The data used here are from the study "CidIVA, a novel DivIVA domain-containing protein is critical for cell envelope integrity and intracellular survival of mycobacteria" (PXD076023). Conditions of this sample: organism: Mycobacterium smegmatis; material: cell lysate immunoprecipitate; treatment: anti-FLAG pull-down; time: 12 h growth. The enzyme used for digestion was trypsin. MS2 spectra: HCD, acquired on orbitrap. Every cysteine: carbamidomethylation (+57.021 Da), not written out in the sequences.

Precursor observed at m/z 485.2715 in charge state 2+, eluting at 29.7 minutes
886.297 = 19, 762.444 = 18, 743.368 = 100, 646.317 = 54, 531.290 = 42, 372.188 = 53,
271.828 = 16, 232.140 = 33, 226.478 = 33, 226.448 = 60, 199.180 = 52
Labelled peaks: 232.140 -> y_2+ +GR, 531.290 -> y_5+ +ALD, 646.317 -> y_6+ +D, 743.368 -> y_7+ +P, 372.188 -> y_7++, 199.180 -> a_2+
Peptide: LLPDALDGR, 0.99
Precursor error: -0.7 ppm; Bonds covered: 4 of 8; Precursor neutral mass: 968.528 Da; Residues whose order the peaks leave open: A5-D7, G8-R9